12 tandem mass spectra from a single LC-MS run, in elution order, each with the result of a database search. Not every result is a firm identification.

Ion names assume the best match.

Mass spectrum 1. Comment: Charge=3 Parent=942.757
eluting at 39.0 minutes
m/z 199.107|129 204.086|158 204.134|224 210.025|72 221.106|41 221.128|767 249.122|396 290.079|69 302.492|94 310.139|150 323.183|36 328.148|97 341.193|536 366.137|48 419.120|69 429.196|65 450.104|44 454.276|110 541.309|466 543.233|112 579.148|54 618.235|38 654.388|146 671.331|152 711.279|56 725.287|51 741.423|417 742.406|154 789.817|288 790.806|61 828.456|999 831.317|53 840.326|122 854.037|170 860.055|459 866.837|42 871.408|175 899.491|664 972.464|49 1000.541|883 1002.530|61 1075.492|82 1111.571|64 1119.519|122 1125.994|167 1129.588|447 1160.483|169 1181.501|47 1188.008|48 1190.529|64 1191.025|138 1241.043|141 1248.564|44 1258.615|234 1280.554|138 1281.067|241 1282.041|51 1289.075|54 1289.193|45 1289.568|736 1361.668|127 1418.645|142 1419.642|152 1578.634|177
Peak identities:
y8+	828.456
y10+	1000.541
a2+	221.128
y23++	1289.568
y9+	899.491
y3+	341.193
y5+	541.309
y11+	1129.588
y7+	741.423
b2+	249.122
y23-NH3++	1281.067
y12+	1258.615
y2+	204.134
y20++	1125.994
internal-PTETNK	671.331
y13+ M+1	1419.642
internal-PTE-H2O	310.139
y6+	654.388
y13+	1418.645
y22++	1241.043
y21++ M+1	1191.025
y23-H2O++	1280.554
internal-TP	199.107
b10+	1119.519
b14-H2O++	840.326
y4+	454.276
internal-PTE	328.148
y19++	1075.492
internal-Q[+0.9840]C[+57.0215]	290.079
internal-EQ[+0.9840]C[+57.0215]	419.120
internal-TPTE	429.196
y21++	1190.529
y11-H2O+	1111.571
internal-EQ[+0.9840]C[+57.0215]C[+57.0215]	579.148
b9-H2O+	972.464
y21-H2O++	1181.501
b11+	1248.564
y3-H2O+	323.183
ID: FTPTETNKAEQ[+0.9840]C[+57.0215]C[+57.0215]EETASSISLHGK [fairly confident, 95%]
Modified residues: deamidation on Q11, carbamidomethylation on C12 and carbamidomethylation on C13
Chemical formula: C116H184N32O46S2
Calculated monoisotopic mass: 2825.2484 Da
Intensity explained: 77%
Bonds covered: 19 of 24
Order not shown by the fragments: F1-T2, N7-E10, G24-K25

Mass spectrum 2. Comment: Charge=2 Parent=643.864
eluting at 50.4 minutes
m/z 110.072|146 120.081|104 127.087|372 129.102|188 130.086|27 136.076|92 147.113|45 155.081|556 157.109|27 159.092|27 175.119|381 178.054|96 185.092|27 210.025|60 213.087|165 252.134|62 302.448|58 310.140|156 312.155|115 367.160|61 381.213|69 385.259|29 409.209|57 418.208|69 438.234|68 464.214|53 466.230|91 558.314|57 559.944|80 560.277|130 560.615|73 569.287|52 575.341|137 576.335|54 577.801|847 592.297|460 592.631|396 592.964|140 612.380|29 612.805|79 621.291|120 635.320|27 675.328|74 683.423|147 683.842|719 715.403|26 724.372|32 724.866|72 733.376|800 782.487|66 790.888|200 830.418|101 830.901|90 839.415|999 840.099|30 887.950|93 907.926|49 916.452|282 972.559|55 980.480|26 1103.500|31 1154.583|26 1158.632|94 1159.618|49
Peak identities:
y1+	175.119
y6+	683.423
y10+	1158.632
y7+	782.487
y8+	972.559
y3+	385.259
y5+	612.380
imm(W)	159.092
y1-H2O+	157.109
ID: KGEW[+3.9949]VALNPLR [tentative, 40%]

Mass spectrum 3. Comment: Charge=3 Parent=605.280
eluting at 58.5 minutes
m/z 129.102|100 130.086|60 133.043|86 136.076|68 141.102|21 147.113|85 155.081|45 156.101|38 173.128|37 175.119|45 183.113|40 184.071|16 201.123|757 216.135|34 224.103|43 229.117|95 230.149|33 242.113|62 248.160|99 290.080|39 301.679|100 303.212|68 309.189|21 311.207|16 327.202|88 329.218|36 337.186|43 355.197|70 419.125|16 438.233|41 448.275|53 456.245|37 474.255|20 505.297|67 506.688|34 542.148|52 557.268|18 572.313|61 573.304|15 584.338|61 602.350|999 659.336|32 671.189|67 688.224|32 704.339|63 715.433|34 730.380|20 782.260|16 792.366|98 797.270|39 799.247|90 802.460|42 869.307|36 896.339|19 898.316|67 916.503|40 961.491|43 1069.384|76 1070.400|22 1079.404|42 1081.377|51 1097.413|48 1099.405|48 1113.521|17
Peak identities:
y6+	602.350
a2+	201.123
y6++	301.679
y1-H2O+	129.102
y2+	248.160
b2+	229.117
b6+	799.247
imm(C(cam))	133.043
y1+	147.113
internal-SLPG	355.197
y5+	505.297
b7+	898.316
b5+	671.189
y13-H2O++	704.339
internal-PGS	242.113
y6-H2O+	584.338
y1-NH3+	130.086
y4+	448.275
b4+	542.148
b9-H2O+	1081.377
internal-PG	155.081
internal-PGS-H2O	224.103
y8+	802.460
y9+	916.503
internal-PGSIT	456.245
y7+	715.433
y2-H2O+	230.149
ID: DIC[+57.0215]EEQVNSLPGSITK and an aluminium ion in place of three protons (+23.958 Da), position not fixed by the fragments [fairly confident, 90%]

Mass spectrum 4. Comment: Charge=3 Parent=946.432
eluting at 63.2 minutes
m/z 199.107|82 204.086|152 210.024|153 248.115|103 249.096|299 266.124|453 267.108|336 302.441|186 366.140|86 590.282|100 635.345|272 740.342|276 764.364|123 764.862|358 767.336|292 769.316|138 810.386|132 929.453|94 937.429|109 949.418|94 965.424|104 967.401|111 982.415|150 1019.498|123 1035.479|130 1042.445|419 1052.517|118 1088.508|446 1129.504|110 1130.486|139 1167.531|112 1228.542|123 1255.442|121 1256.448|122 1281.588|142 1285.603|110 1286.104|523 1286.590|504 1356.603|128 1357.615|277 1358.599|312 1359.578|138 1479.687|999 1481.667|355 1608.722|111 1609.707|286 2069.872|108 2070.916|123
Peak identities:
y12+	1479.687
y21++	1286.104
b2+	266.124
b2-NH3+	249.096
b11+	1357.615
y12++	740.342
y10+	1281.588
y6+	810.386
y8-NH3+	1035.479
b10+	1228.542
y8+	1052.517
y9+	1167.531
y13+	1608.722
b9+	1129.504
b2-H2O+	248.115
internal-PTYVE	590.282
b8-NH3+	949.418
ID: HQPQ[+0.9840]EFPTYVEPTNDEIC[+57.0215]EAFRK selected as M+1 [doubtful, 15%]; or HQ[+0.9840]PQ[+0.9840]EFPTYVEPTNDEIC[+57.0215]EAFRK [doubtful, 10%]

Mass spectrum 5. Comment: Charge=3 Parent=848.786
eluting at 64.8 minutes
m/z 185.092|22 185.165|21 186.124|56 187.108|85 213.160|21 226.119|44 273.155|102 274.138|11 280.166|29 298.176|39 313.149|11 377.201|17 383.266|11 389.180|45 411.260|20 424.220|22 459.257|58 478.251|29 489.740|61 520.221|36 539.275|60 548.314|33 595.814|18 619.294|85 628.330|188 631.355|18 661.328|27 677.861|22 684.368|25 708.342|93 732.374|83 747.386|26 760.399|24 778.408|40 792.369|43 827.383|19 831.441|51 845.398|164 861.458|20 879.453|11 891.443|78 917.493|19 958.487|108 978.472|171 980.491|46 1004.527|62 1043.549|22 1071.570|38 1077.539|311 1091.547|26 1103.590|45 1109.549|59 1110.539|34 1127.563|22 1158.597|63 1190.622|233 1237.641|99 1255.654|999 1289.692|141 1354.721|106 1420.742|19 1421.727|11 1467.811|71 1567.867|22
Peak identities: no ion series assigned
ID: no confident match

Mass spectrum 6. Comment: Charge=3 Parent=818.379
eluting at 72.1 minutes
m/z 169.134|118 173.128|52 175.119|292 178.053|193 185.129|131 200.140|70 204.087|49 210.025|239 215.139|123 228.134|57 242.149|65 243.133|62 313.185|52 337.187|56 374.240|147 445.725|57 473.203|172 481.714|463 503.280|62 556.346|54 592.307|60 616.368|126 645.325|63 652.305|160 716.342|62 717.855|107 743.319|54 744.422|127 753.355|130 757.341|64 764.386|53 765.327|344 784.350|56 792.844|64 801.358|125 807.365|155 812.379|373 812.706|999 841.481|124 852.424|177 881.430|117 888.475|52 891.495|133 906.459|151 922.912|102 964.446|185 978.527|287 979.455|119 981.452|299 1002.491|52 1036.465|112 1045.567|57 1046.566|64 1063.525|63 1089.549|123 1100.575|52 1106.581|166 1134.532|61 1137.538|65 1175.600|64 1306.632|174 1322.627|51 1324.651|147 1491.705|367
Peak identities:
precursor-NH3+++	812.706
precursor-H2O+++	812.379
y13+	1491.705
y8+	981.452
y1+	175.119
y8-NH3+	964.446
y7+	852.424
y5+	652.305
y6+	753.355
y17++	979.455
y18++	1036.465
y16++	922.912
y10+	1137.538
y9-NH3+	1063.525
y20++	1134.532
b6-NH3+	592.307
ID: QGPVNLLSDPEQGVEVTGQYER with a calcium ion in place of two protons (+37.947 Da) (unlocalised) [fairly confident, 90%]

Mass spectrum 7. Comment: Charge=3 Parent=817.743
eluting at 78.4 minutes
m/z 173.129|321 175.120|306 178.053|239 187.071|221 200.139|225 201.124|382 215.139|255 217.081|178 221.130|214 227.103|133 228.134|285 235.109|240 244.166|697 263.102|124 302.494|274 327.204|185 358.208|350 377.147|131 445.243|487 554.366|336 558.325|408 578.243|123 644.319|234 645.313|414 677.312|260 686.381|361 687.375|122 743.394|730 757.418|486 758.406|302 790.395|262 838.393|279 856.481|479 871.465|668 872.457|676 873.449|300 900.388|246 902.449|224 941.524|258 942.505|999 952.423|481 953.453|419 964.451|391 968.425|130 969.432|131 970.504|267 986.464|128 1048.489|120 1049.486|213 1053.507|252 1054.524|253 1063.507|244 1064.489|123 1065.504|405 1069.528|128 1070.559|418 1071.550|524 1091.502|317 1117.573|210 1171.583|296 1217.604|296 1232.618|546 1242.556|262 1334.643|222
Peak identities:
y9+	942.505
b7+	743.394
y2+	244.166
y8+	871.465
b11+	1232.618
y10+	1071.550
y4+	445.243
y7+	757.418
b8+	856.481
y5+	558.325
internal-LS	201.124
y6+	686.381
y3+	358.208
internal-LS-CO	173.129
internal-LN	228.134
b15-H2O++	838.393
b9+	970.504
b14++	790.395
y10-NH3+	1054.524
internal-FD-CO	235.109
b6+	644.319
internal-LN-CO	200.139
b2+	187.071
b10+	1117.573
internal-VLN	327.204
internal-ES	217.081
internal-NFD	377.147
internal-FD	263.102
ID: GESKLEVLNFDFQ[+0.9840]ANAQLSNPK selected as M+1 [fairly confident, 85%]; or GESKLEVLNFDFQAN[+0.9840]AQLSNPK selected as M+1 [doubtful, 5%]
Modified residues: deamidation on Q13
Chemical formula: C108H168N28O37
Calculated monoisotopic mass: 2449.2125 Da
Intensity explained: 52%
Bonds covered: 16 of 21
Order not shown by the fragments: G1-E2, S3-E6, P21-K22

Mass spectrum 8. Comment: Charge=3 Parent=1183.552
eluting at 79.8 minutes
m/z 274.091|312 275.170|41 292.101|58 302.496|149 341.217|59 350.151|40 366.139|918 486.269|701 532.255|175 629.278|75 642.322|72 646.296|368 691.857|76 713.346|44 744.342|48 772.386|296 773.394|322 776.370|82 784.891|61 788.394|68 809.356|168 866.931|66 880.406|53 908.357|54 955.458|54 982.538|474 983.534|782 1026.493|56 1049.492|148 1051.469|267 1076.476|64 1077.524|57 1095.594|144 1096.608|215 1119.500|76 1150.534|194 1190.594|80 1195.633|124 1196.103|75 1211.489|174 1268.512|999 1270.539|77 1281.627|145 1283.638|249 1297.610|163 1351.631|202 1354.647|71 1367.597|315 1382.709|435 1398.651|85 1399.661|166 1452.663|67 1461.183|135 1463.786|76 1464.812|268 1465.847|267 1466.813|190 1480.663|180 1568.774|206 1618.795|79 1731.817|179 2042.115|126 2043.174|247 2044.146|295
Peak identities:
y11+	1268.512
y4+	486.269
b13+	1382.709
y5+	646.296
y12+	1367.597
y9+	1051.469
b12+	1283.638
b14+	1568.774
y13+	1480.663
b15+	1731.817
y10+	1211.489
y6+	809.356
y22++	1297.610
b14-NH3++	776.370
b13++	691.857
y5-NH3+	629.278
b12++	642.322
b14++	784.891
b18-NH3++	1026.493
b9+	955.458
y7+	880.406
y2+	275.170
ID: TP[+15.9949]NAVVGHYTQVVWYSSYLVGC[+57.0215]GNAYC[+57.0215]PNQK [tentative, 50%]; or TPNAVVGH[+15.9949]YTQVVWYSSYLVGC[+57.0215]GNAYC[+57.0215]PNQK [doubtful, 20%]

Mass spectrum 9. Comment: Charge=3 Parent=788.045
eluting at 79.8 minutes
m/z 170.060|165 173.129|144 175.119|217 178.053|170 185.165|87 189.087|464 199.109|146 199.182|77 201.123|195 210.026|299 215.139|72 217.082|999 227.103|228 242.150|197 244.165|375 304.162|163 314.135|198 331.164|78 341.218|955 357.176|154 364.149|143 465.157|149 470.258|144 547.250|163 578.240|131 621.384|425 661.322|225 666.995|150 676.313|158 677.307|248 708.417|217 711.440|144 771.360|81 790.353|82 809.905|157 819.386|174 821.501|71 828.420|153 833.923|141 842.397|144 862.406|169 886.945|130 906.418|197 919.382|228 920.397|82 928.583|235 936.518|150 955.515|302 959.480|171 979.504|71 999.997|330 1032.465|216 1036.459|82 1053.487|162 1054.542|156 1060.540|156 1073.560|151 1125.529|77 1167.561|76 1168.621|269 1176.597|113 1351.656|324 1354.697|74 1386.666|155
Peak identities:
b2+	217.082
y3+	341.218
a2+	189.087
y2+	244.165
y16++	999.997
y8+	955.515
y10+	1168.621
internal-PES	314.135
y16+++	666.995
y4+	470.258
y6+	711.440
b3+	364.149
y14++	886.945
y11+	1354.697
ID: SEFPESW[+31.9898]LWNVEDLKEPPK [leaning, 75%]; or SEFPESWLW[+31.9898]NVEDLKEPPK [doubtful, 10%]

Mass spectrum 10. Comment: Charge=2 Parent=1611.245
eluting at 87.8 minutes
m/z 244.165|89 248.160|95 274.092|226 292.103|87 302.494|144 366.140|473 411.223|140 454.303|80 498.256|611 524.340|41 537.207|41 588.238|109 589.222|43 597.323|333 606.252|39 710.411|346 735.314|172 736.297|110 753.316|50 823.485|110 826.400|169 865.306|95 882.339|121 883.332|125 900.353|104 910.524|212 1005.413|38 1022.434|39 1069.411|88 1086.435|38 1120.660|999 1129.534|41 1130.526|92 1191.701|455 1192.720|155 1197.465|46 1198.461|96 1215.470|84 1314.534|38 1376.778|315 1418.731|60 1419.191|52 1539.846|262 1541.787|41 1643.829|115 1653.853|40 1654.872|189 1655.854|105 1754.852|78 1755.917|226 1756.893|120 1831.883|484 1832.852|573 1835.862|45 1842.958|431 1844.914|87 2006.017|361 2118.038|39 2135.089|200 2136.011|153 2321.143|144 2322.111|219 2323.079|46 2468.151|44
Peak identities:
y10+	1120.660
y4+	498.256
y11+	1191.701
y17+	1842.958
y18+	2006.017
y6+	710.411
y5+	597.323
y13+	1376.778
y14+	1539.846
y16+	1755.917
y8+	910.524
y19+	2135.089
y15+	1654.872
b6-H2O+	735.314
y20+	2321.143
y3+	411.223
b7-NH3+	883.332
b7-H2O+	882.339
y7+	823.485
b6-NH3+	736.297
b5-H2O+	588.238
b7+	900.353
b9-NH3+	1198.461
y2+	248.160
b8-NH3+	1069.411
b9+	1215.470
b6+	753.316
b9-H2O+	1197.465
y21+	2468.151
b5-NH3+	589.222
b8-CH4SO+	1022.434
b5+	606.252
y19-NH3+	2118.038
b8+	1086.435
b10-CH4SO+	1314.534
ID: EYANQFM[+15.9949]WEYSTN[+0.9840]YGQAPLSLLVSYTK selected as M+1 [fairly confident, 90%]
Modified residues: oxidation on M7 and deamidation on N13
Chemical formula: C148H210N32O47S
Calculated monoisotopic mass: 3219.4747 Da
Intensity explained: 63%
Bonds covered: 19 of 26
Order not shown by the fragments: E1-Q5, G15-Q16, P18-L19, T26-K27

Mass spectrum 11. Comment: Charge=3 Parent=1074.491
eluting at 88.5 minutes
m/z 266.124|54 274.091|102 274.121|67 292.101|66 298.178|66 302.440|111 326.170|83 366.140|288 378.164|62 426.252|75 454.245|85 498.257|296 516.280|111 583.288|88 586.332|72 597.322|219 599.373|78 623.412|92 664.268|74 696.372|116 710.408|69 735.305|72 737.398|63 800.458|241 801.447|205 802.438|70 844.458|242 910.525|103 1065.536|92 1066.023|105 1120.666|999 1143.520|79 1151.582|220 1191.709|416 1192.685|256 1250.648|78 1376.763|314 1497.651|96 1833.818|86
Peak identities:
y10+	1120.666
y11+	1191.709
y13+	1376.763
y4+	498.257
y20-H2O++	1151.582
y5+	597.322
y8+	910.525
internal-PLSLLV	623.412
y6+	710.408
internal-PLS	298.178
ID: EYAN[+0.9840]Q[+0.9840]FM[+15.9949]WEYSTNYGQAPLSLLVSYTK [doubtful, 25%]; or EYANQ[+0.9840]FM[+15.9949]WEYSTN[+0.9840]YGQAPLSLLVSYTK [doubtful, 15%]; or EYAN[+0.9840]QFM[+15.9949]WEYSTN[+0.9840]YGQAPLSLLVSYTK [doubtful, 15%]; or EYAN[+0.9840]QFM[+15.9949]WEYSTNYGQAPLSLLVSYTK selected as M+1 [doubtful, 10%]

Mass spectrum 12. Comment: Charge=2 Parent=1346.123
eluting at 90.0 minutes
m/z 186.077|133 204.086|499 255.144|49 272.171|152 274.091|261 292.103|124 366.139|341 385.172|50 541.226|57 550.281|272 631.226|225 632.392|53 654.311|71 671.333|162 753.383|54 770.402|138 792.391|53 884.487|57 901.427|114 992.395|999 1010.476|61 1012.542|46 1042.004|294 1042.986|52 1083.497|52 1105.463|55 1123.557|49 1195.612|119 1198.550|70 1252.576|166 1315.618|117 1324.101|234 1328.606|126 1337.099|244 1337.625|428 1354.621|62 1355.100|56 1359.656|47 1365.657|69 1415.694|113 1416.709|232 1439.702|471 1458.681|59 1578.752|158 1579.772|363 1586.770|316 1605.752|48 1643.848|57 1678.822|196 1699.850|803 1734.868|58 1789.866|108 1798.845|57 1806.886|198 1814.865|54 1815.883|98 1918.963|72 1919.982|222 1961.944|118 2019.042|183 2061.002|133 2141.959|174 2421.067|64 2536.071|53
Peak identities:
b9+	992.395
y14+	1699.850
y12+	1439.702
precursor-NH3++	1337.625
y13+	1586.770
y4+	550.281
precursor-H2O++	1337.099
b6+	631.226
b19+	2141.959
y2+	272.171
y17+	2061.002
y16+	1961.944
y15+ M+1	1815.883
b10+	1105.463
y15+	1814.865
y2-NH3+	255.144
ID: GVYSSDVFDIFPGTYQTLEMFPR plus a sodium ion in place of a proton (+21.982 Da), site not determined [tentative, 40%]

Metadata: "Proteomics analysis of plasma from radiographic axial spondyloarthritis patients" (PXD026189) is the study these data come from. The sample was sourced from Homo sapiens. Conditions of this sample: material: depleted plasma; treatment: adalimumab; clinical group: axial spondyloarthritis, non-responder. Peptides were generated by digestion with trypsin. Mass spectrometer: Q Exactive HF.